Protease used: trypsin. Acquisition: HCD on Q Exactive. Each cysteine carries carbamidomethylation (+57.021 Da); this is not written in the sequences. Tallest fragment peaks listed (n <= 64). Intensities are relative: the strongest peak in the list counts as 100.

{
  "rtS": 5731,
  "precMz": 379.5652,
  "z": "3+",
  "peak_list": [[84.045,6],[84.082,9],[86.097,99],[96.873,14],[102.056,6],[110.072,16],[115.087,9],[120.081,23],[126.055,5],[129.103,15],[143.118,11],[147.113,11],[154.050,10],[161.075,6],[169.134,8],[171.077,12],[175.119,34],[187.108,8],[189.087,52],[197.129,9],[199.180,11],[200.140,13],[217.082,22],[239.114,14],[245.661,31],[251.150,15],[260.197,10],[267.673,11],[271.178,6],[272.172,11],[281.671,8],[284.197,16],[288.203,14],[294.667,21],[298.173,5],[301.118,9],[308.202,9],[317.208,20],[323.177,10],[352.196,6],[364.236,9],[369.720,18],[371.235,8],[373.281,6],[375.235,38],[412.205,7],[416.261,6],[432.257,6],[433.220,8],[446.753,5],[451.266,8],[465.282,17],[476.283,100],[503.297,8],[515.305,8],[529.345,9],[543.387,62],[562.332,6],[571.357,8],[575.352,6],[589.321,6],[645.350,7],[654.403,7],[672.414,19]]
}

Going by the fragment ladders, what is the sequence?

The precursor at m/z 379.5652, charge 3+, has a neutral mass of 1135.674 Da.

In the y series, reading runs from the C-terminus and begins at water plus a proton (19.018):
y1 175.119: +156.101 = R
y2 288.203: +113.084 = L/I
y3 375.235: +87.032 = S
y4 476.283: +101.048 = T
y5 575.352: +99.069 = V
Remaining mass between the last y ion and MH+: 561.33 = a gap, not read here

The b ions, taken from the N-terminus, build up from a proton (1.007):
b? 364.236: +363.229 = a gap, not read here
b? 465.282: +101.046 = T
b? 562.332: +97.050 = P

Together the steps give [gap 363.229]TPVTSLR, with each open stretch written as its mass. Each L may be isoleucine.

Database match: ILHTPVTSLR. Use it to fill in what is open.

ILH weighs 363.227, for the gap of 363.229.
Whole peptide: calculated 1135.671 Da, measured 1135.674.

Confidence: 99%
Ions assigned: 86.097 L/I immonium, 110.072 H immonium, 169.134 int(PV-CO), 171.077 int(TS-H2O), 175.119 y1, 189.087 int(TS), 197.129 int(PV), 199.180 a2, 239.114 int(HT), 251.150 int(LH), 271.178 y2-NH3, 281.671 b5++, 288.203 y2, 352.196 int(LHT), 364.236 b3, 375.235 y3, 446.753 y8-H2O++, 465.282 b4, 476.283 y4, 503.297 y9-H2O++, 562.332 b5, 575.352 y5